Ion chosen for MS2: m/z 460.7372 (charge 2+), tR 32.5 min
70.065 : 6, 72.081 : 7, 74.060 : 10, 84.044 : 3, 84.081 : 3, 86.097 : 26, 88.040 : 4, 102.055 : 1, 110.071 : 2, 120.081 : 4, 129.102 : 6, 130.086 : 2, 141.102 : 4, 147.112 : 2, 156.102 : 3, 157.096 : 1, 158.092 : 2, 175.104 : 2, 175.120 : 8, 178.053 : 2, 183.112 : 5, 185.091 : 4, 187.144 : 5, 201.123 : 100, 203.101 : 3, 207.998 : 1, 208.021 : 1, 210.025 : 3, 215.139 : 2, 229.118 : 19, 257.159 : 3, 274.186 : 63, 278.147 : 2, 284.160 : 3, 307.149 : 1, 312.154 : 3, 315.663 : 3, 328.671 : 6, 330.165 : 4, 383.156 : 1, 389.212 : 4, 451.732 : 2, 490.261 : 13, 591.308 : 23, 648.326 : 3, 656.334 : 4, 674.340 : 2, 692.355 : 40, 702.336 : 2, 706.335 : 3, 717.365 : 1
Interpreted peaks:
- 72.081: imm V
- 74.060: imm T
- 86.097: imm L/I
- 88.040: a1
- 158.092: y1-NH3
- 175.120: y1
- 185.091: int. TT-H2O
- 187.144: int. LT-CO
- 201.123: a2
- 203.101: int. TT
- 215.139: int. LT
- 229.118: b2
- 257.159: y2-NH3
- 274.186: y2
- 312.154: b3-H2O
- 330.165: b3
- 389.212: y3
- 451.732: precursor-H2O++
- 490.261: y4
- 591.308: y5
- 674.340: y6-H2O
- 692.355: y6
Top candidate: DLTTTDVR, 0.99
Formula: C37H65N11O16
Calculated mass: 919.4611 Da
Mass error: -1.3 ppm
Matched intensity: 81%
Bond coverage: 6 of 7
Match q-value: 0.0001
Protein's organism: Amycolatopsis mediterranei
Residues whose order the peaks leave open: D1-L2

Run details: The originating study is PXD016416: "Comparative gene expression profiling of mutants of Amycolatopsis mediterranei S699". Derived from Amycolatopsis mediterranei S699. Sample conditions: material: cells. enzyme=trypsin. Instrument for these spectra: Q Exactive.